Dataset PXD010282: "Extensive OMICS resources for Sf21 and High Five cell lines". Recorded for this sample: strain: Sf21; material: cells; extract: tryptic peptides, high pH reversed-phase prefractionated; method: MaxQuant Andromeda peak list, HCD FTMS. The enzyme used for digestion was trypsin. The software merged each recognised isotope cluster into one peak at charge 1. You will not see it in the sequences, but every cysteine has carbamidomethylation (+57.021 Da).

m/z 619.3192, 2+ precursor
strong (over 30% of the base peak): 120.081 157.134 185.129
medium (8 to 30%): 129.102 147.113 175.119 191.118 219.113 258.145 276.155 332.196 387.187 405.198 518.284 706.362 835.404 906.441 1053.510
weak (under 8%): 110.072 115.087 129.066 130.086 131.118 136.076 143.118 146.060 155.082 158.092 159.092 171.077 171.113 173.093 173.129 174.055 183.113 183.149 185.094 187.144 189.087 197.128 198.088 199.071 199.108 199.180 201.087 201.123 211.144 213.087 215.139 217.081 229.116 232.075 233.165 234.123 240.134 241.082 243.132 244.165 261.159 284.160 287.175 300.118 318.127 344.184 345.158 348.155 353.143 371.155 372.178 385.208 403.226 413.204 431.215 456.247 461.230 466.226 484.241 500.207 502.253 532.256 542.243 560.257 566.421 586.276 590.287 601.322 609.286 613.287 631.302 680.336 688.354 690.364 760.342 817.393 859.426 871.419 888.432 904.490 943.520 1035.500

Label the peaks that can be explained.
147.113 = y1 +K | 276.155 = y2 +E | 405.198 = y3 +E | 518.284 = y4 +L | 706.362 = y6 +ST | 835.404 = y7 +E | 906.441 = y8 +A | 1053.510 = y9 +F | 185.129 = b2 +AL | 332.196 = b3 +F | 129.102 = y1-18 | 130.086 = y1-17 | 258.145 = y2-18 | 387.187 = y3-18 | 601.322 = y5-18 | 688.354 = y6-18 | 817.393 = y7-18 | 888.432 = y8-18 | 1035.500 = y9-18 | 157.134 = a2 | 171.077 = int ST-18 | 173.093 = int AE-28 | 187.144 = int TL-28 | 189.087 = int ST | 191.118 = int FA-28 | 197.128 = int TL-18 | 199.071 = int ES-18 | 201.087 = int AE | 215.139 = int TL | 217.081 = int ES | 219.113 = int FA | 233.165 = int LF-28 | 243.132 = int LE | 261.159 = int LF | 300.118 = int EST-18 | 318.127 = int EST | 344.184 = int TLE | 348.155 = int FAE | 372.178 = int LEE | 431.215 = int ESTL | 120.081 = F immonium

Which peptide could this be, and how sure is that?
ALFAESTLEEK
How sure: almost certain
Runners-up: none in contention

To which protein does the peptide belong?
Non-structural maintenance of chromosomes element 4 (LOC118278580, A0A2H1WAW9, Spodoptera frugiperda), residues 53 to 63.